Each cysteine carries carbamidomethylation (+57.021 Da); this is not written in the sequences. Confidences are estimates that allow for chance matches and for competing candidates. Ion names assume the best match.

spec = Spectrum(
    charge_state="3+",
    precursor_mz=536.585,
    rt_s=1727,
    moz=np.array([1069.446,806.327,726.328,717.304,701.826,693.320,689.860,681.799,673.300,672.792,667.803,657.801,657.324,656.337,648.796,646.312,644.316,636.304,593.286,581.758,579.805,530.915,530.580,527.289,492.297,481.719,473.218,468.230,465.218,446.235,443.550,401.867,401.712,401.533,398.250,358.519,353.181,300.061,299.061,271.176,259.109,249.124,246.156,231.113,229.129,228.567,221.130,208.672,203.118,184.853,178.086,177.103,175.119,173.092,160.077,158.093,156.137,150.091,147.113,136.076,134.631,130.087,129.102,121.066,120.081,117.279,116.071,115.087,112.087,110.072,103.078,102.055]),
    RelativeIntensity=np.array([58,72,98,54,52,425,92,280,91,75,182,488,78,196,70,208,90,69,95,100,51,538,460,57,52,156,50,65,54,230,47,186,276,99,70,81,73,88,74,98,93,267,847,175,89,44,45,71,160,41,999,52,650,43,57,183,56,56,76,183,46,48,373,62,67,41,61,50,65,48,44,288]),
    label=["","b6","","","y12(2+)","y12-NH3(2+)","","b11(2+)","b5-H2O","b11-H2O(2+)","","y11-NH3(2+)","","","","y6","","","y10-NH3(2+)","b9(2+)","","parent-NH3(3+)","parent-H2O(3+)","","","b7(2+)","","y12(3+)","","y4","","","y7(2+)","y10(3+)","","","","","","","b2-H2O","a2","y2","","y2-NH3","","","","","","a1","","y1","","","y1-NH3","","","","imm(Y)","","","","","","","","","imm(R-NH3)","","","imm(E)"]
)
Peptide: (ac)-YAEERDRAEAEAR
Match confidence: 85%
Chemical formula: C65H102N22O26; Monoisotopic mass: 1606.7336 Da; Explained intensity: 67%; Bond coverage: 7 of 12; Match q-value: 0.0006; Neutral mass: 1606.733 Da

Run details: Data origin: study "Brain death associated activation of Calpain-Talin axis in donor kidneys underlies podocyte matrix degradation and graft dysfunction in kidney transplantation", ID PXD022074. The sample was sourced from Homo sapiens. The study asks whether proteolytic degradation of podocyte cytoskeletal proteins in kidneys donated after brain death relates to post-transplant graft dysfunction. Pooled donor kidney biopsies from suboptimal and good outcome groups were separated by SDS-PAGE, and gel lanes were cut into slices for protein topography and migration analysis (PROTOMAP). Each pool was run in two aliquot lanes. Conditions of this sample: run type: fraction series; material: kidney cortex biopsy, pooled; fraction: gel slice 05. Enzyme used for proteolysis: trypsin. Tandem mass spectra were obtained on Q Exactive HF.